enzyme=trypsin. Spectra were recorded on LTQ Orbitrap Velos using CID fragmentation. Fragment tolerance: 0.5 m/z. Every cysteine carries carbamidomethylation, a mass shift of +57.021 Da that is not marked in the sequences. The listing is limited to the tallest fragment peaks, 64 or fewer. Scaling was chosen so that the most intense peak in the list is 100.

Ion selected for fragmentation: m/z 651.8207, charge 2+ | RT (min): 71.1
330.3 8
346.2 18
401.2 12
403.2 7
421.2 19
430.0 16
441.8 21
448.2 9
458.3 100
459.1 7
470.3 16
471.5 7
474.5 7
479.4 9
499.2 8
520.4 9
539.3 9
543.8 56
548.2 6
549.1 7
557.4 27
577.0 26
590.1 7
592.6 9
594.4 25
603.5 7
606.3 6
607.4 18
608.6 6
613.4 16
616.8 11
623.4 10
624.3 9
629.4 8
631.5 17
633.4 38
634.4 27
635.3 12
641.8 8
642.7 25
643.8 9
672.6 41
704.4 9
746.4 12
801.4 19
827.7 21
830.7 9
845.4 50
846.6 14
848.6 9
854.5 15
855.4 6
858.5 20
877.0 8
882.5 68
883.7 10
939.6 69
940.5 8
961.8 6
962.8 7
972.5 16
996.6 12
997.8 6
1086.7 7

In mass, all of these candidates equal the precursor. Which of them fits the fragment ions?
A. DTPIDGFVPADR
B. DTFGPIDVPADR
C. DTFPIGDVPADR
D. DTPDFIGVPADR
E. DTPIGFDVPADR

Candidate B. b and y ions that find a matching peak: 8 for A, 14 for B, 11 for C, 7 for D and 9 for E.

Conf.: 99%
Ion assignments: 458.3 [y4]; 939.6 [y9]; 882.5 [y8]; 543.8 [y10^2]; 845.4 [b8]; 672.6 [y6]; 557.4 [y5]; 594.4 [y11^2]; 441.8 [y8^2]; 421.2 [b4]; 346.2 [b3-18]; 613.4 [b6-18]; 846.6 [b8 isotope]; 746.4 [b7]; 539.3 [y5-18]; 940.5 [y9 isotope]; 403.2 [b4-18]; 1086.7 [y10]; 459.1 [y4 isotope]